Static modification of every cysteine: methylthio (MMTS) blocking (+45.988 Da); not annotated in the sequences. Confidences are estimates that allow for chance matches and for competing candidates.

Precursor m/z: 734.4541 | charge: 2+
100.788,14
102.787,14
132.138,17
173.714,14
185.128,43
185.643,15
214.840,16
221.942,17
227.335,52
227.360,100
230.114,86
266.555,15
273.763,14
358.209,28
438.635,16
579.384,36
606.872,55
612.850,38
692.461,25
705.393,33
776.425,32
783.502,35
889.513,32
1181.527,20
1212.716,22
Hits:
1) ALAPLLLAFVTKPN (90%)
Modifications: none | Error: +5.1 ppm | Matched intensity: 50% | Bond coverage: 7 of 13 | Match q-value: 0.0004 | Species: Homo sapiens
Peak labels: 230.114 y2; 606.872 y11++; 185.128 b2; 579.384 b6; 705.393 y6; 889.513 y8; 776.425 y7; 358.209 y3; 692.461 b7; 1212.716 y11

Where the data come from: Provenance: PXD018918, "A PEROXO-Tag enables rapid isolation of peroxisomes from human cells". The sample was taken from Homo sapiens. Conditions of this sample: strain: HEK293T; material: whole-cell lysate; extract: none (whole-cell digest); pool: Control-PEROXO and HA-PEROXO cells combined, high pH fractionated. Proteolytic enzyme: trypsin. Spectra were acquired on Q Exactive HF-X.